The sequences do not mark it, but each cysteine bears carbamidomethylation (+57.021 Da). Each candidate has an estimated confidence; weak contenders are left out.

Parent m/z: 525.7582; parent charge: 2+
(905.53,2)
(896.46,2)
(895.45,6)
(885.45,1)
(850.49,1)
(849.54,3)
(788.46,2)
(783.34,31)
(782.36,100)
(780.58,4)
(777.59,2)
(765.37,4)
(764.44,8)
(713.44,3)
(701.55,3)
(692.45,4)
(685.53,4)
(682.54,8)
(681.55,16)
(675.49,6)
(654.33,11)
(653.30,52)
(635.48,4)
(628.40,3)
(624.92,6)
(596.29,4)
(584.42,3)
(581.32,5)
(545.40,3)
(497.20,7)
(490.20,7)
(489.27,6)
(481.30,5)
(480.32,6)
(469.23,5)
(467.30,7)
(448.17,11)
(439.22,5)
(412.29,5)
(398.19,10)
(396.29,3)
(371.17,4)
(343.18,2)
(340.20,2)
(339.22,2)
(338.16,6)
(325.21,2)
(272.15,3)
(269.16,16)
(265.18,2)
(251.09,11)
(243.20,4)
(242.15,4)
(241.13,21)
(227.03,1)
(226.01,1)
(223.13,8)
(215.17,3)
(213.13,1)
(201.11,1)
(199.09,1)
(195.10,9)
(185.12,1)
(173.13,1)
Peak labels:
| m/z | ion |
|---|---|
| 338.16 | y2 |
| 467.30 | y3 |
| 596.29 | y4 |
| 653.30 | y5 |
| 782.36 | y6 |
| 895.45 | y7 |
| 448.17 | y7²⁺ |
| 269.16 | b2 |
| 398.19 | b3 |
| 584.42 | b5 |
| 713.44 | b6 |
| 251.09 | b2-H2O |
| 241.13 | a2 |
| 654.33 | y5 13C |
| 783.34 | y6 13C |
| 896.46 | y7 13C |
Top hit: (+42.01)-LLEGEEYR
How sure: likely, 80%
Alternative assignments: none of these (unlikely, 20%)

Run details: The proteins were cleaved with trypsin. The mass spectrometer was LTQ Orbitrap Velos. Fragment tolerance: 0.5 m/z.